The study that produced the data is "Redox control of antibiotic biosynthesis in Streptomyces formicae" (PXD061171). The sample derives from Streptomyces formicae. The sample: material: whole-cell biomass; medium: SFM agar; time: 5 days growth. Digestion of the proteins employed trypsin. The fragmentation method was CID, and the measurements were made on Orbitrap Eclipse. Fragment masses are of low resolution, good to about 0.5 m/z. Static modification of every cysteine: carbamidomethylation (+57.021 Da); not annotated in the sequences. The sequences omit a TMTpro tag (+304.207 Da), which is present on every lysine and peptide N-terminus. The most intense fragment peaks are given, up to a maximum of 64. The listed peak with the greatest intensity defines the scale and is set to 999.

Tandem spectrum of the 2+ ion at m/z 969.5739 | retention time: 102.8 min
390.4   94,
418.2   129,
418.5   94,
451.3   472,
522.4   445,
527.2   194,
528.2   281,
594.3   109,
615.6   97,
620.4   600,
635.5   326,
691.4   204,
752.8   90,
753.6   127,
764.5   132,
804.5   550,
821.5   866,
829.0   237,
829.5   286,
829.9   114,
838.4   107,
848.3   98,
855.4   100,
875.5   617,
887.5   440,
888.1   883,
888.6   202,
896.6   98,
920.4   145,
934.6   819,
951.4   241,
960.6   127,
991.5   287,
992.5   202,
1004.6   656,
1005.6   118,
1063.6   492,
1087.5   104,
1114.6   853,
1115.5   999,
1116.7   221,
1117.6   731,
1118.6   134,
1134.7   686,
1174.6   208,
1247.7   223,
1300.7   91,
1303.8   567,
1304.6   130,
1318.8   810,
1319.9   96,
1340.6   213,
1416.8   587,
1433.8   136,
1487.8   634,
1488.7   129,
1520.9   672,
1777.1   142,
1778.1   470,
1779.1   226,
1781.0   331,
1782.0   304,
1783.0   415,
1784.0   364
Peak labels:
- 451.3: y1 +K
- 522.4: y2 +A
- 635.5: y3 +L
- 764.5: y4 +E
- 821.5: y5 +G
- 934.6: y6 +L
- 1063.6: y7 +E
- 1134.7: y8 +A
- 1247.7: y9 +L
- 1318.8: y10 +A
- 1433.8: y11 +D
- 1520.9: y12 +S
- 418.2: b1 +I
- 620.4: b3 +SD
- 691.4: b4 +A
- 804.5: b5 +L
- 875.5: b6 +A
- 1004.6: b7 +E
- 1117.6: b8 +L
- 1174.6: b9 +G
- 1303.8: b10 +E
- 1416.8: b11 +L
- 1487.8: b12 +A
- 615.6: y9-H2O²⁺
- 390.4: a1
- 960.6: precursor-H2O²⁺
- 1005.6: b7 isotope
- 1118.6: b8 isotope
- 1304.6: b10 isotope
- 1319.9: y10 isotope
- 1488.7: b12 isotope
First choice: ISDALAELGELAK
Est. probability: 99%
Elemental formula: C74[13C]14H150N16[15N]4O27
Theoretical neutral mass: 1937.1330 Da
Explained intensity: 58%
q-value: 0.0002